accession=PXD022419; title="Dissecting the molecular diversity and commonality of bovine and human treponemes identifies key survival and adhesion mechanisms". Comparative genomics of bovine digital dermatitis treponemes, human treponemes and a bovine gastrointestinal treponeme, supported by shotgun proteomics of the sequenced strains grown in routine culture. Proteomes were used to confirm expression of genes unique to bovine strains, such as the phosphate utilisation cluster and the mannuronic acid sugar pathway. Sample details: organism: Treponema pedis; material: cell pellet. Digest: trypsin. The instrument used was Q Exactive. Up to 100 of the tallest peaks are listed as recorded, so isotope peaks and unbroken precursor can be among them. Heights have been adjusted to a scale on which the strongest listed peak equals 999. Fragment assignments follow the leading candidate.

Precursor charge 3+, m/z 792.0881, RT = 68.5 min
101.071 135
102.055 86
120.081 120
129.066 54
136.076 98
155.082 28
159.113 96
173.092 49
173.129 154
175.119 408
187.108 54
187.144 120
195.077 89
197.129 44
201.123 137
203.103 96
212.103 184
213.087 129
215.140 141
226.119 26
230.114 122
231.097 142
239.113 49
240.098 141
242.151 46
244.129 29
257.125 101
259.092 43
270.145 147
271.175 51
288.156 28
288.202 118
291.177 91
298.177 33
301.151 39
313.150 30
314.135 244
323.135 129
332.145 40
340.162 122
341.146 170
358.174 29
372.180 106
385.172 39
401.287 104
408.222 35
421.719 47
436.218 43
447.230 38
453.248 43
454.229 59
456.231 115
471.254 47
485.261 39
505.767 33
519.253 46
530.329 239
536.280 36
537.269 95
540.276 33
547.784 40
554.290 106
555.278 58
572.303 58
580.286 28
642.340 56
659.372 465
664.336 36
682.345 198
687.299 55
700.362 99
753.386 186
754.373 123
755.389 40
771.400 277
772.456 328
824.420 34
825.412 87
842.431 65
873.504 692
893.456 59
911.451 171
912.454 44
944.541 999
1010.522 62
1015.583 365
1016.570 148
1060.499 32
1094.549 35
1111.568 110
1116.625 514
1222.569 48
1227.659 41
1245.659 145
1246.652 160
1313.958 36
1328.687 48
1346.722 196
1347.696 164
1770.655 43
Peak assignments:
101.07  a1
102.06  imm. E
155.08  int. TA-H2O
159.11  int. SV-CO
173.09  int. TA
173.13  int. VT-CO
175.12  y1
187.11  int. SV
187.14  int. TL-CO
197.13  int. TL-H2O
201.12  int. VT
203.10  int. TE-CO
212.10  int. QT-H2O
213.09  int. TE-H2O
215.14  int. TL
226.12  int. TAA-H2O
230.11  int. QT
231.10  int. TE
239.11  b2-H2O
240.10  b2-NH3
244.13  int. TAA
257.13  b2
259.09  int. EQ(+0.98)
270.15  int. SVT-H2O
271.18  y2-NH3
288.16  int. SVT
288.20  y2
301.15  int. TQA
314.14  int. TET-H2O
332.15  int. TET
340.16  b3-H2O
341.15  b3-NH3
358.17  b3
401.29  y3
453.25  b4-H2O
454.23  b4-NH3
471.25  b4
485.26  int. IEQ(+0.98)I
530.33  y4
554.29  b5-H2O
555.28  b5-NH3
572.30  b5
642.34  y5-NH3
659.37  y5
682.35  b6-H2O
700.36  b6
753.39  b7-H2O
754.37  b7-NH3
771.40  b7
772.46  y6
824.42  b8-H2O
825.41  b8-NH3
842.43  b8
873.50  y7
911.45  b9-H2O
912.45  b9-H2O iso1
944.54  y8
1010.52  b10-H2O
1015.58  y9
1111.57  b11-H2O
1116.63  y10
1227.66  y11-H2O
1245.66  y11
1246.65  y11 iso1
1346.72  y12
ID: QQTLTQAASVTETAATIEQ(+0.98)IIR
Assignment confidence: 0.99
Mods: deamidation on Q19 | Chemical formula: C100H172N28O38 | Explained intensity: 82% | Cleavages seen: 19 of 21 | Order not shown by the fragments: S9-V10